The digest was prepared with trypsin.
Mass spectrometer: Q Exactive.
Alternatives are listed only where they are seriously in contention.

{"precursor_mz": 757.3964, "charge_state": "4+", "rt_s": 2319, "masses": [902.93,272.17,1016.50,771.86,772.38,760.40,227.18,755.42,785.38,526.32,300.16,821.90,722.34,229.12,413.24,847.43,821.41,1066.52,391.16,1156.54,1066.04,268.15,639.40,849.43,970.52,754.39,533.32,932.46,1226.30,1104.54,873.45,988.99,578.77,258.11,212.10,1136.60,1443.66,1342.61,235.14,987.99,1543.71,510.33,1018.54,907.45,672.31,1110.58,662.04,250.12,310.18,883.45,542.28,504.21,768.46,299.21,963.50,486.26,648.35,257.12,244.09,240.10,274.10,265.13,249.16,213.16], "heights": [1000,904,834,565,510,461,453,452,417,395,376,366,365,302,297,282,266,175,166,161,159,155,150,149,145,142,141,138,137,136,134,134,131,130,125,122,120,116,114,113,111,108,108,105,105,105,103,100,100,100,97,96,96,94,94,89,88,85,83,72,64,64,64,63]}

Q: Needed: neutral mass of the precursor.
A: That works out to 3025.556 Da: (m/z − 1.00728) × 4.

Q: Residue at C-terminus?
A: That is arginine (R).

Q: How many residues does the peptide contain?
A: The peptide has 28 residues.

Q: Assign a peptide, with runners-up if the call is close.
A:
1. IILDAIEQVGGIYVVTADHGNAEDMVKR: 0.99

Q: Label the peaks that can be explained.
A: 533.32 [y4]; 648.35 [y5]; 1156.54 [y10]; 578.77 [y10^2]; 1342.61 [y12]; 1443.66 [y13]; 722.34 [y13^2]; 771.86 [y14^2]; 821.41 [y15^2]; 902.93 [y16^2]; 987.99 [y18^2]; 1016.50 [y19^2]; 1066.04 [y20^2]; 227.18 [b2]; 526.32 [b5]; 639.40 [b6]; 768.46 [b7]; 300.16 [int(LDA)]; 413.24 [int(ILDA)]

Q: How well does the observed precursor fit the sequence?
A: Calculated m/z: 757.3958; error: +0.7 ppm.